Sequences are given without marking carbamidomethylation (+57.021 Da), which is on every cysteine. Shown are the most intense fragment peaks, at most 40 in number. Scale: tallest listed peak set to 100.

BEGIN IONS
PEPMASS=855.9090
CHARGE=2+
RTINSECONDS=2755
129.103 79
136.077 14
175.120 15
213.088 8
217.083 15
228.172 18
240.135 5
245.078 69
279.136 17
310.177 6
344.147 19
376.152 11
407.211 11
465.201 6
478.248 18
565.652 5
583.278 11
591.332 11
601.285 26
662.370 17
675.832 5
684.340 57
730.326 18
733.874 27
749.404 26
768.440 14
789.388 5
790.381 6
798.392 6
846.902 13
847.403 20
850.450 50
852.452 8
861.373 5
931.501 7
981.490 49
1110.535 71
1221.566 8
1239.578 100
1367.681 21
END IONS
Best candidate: EDVKEEMTSALATMR
Confidence in the match: confident
Not ruled out: -
Theoretical neutral mass: 1709.7964 Da
Matched intensity: 78%
Source protein: MAP kinase-activated protein kinase 2 (MAPKAPK2, P49137)
Protein positions: 350-364
Protein's organism: Homo sapiens
Measured neutral mass: 1709.803 Da
Peak identities:
y1+	175.120
y3+	407.211
y4+	478.248
y5+	591.332
y6+	662.370
y7+	749.404
y8+	850.450
y9+	981.490
y10+	1110.535
y11+	1239.578
y12+	1367.681
y12++	684.340
y13++	733.874
b2+	245.078
b3+	344.147
b5+	601.285
b6+	730.326
b7+	861.373
y11-H2O+	1221.566
y12-NH3++	675.832
b5-H2O+	583.278
a2+	217.083
prec-H2O++	846.902
prec-NH3++	847.403
internal-VK	228.172

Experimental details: Taxonomy: Homo sapiens. Fragmented using HCD.